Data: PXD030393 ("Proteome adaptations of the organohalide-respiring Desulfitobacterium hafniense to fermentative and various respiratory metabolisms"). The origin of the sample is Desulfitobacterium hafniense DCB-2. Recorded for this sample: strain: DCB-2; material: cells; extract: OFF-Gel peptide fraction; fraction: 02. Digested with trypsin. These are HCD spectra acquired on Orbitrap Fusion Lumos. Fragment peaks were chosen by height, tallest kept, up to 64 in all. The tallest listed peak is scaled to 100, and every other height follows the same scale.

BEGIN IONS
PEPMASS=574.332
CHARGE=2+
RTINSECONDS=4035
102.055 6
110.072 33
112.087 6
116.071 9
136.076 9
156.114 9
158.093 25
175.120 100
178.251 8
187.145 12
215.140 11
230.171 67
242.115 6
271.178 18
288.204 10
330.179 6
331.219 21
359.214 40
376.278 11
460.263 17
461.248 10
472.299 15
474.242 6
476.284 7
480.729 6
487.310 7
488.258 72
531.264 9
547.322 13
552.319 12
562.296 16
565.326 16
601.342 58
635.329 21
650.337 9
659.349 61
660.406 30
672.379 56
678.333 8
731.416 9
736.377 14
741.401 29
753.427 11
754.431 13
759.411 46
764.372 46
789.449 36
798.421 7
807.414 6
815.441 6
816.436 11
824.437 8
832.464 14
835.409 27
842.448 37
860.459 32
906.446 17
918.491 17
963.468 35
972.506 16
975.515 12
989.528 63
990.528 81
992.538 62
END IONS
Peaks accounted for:
y1	175.120
y2	288.204
y4	476.284
y5	547.322
y6	660.406
y7	789.449
b1	359.214
b2	488.258
b3	601.342
b4	672.379
b5	759.411
b6	860.459
y1-17	158.093
y2-17	271.178
b5-18	741.401
b6-18	842.448
a1	331.219
a2	460.263
a5	731.416
a6	832.464
prec-18^2	565.326
internal TL-28	187.145
internal TL	215.140
Imm-E	102.055
Imm-R-17	112.087
tag ion	230.171
Top hit: [TMT6plex]-EEIASTLR [confident]
Elemental formula: C46[13C]4H87N12[15N]O17 | Share of listed intensity explained: 52% | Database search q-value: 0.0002 | Neutral mass: 1146.649 Da | Order taken from the database: none